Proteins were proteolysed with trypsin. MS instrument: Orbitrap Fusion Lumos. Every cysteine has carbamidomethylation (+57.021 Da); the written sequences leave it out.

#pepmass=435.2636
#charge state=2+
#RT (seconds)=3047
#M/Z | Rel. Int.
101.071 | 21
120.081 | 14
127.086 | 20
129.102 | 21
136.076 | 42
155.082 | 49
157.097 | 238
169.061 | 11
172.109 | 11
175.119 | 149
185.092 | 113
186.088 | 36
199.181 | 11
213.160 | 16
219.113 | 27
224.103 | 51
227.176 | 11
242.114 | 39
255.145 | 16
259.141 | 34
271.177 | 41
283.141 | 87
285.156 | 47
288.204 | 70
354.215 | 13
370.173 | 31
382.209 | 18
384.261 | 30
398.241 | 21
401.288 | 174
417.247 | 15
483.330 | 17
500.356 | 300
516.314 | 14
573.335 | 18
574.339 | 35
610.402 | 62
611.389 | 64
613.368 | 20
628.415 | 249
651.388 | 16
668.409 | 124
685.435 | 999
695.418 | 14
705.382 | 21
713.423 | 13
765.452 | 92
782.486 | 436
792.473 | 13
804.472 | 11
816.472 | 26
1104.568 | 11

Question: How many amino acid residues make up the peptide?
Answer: A total of 8 residues.

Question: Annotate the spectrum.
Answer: 175.12 = y1 | 288.20 = y2 | 401.29 = y3 | 500.36 = y4 | 628.42 = y5 | 685.44 = y6 | 782.49 = y7 | 185.09 = b2 | 242.11 = b3 | 370.17 = b4 | 271.18 = y2-NH3 | 384.26 = y3-NH3 | 483.33 = y4-NH3 | 611.39 = y5-NH3 | 668.41 = y6-NH3 | 224.10 = b3-H2O | 157.10 = a2 | 127.09 = internal PG-CO | 155.08 = internal PG | 186.09 = internal GQ | 199.18 = internal LL-CO | 213.16 = internal VL | 227.18 = internal LL | 283.14 = internal PGQ | 285.16 = internal GQV | 382.21 = internal PGQV | 398.24 = internal GQVL | 101.07 = Q immonium

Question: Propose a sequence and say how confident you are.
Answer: SPGQVLLR, high

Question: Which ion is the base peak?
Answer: m/z 685.435 is labelled y6, which refers to the last 6 residues (GQVLLR), charge 1+.